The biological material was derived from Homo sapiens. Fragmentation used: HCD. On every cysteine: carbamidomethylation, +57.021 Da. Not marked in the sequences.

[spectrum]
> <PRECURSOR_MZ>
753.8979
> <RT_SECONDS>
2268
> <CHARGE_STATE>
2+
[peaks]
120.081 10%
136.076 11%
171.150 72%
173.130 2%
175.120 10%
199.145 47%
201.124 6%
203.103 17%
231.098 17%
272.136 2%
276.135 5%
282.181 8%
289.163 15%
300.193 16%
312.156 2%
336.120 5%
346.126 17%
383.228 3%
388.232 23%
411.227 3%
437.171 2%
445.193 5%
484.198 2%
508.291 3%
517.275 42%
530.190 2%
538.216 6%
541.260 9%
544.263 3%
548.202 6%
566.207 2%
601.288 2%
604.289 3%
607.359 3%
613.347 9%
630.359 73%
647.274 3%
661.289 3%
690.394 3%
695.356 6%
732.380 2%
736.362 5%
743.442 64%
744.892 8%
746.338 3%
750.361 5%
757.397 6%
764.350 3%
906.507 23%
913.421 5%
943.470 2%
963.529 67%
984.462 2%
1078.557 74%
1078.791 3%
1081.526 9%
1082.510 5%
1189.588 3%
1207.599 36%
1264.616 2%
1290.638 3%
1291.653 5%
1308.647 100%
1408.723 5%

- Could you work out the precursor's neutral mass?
  The expression (m/z − 1.00728) × 2 evaluates to 1505.781 Da.

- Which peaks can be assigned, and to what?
  - 1308.65: y11+
- 1078.56: y9+
- 630.36: y5+
- 171.15: a2+
- 963.53: y8+
- 743.44: y6+
- 199.15: b2+
- 517.28: y4+
- 1207.60: y10+
- 906.51: y7+
- 388.23: y3+
- 231.10: internal-TE
- 346.13: internal-TED
- 203.10: internal-TE-CO
- 300.19: b3+
- 289.16: y2+
- 136.08: imm Y
- 175.12: y1+
- 744.89: precursor-H2O++
- 282.18: b3-H2O+
- 201.12: internal-VT
- 695.36: y12-H2O++
- 336.12: internal-DGY
- 445.19: internal-VTED
- 746.34: b7-H2O+
- 1189.59: y10-H2O+
- 544.26: b5+
- 764.35: b7+
- 411.23: b4-H2O+
- 1290.64: y11-H2O+
- 272.14: y2-NH3+
- 173.13: internal-VT-CO
- 601.29: b6+

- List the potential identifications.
  VVTEDGYILEVNR [secure]

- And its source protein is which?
  Gastric triacylglycerol lipase (LIPF, P07098), residues 51 to 63.

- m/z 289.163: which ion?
  Assignment for m/z 289.163: y2+, i.e. the last 2 residues (NR), charge 1+.

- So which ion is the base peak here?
  The signal at m/z 1308.647 is annotated y11+: the last 11 residues (TEDGYILEVNR), charge 1+.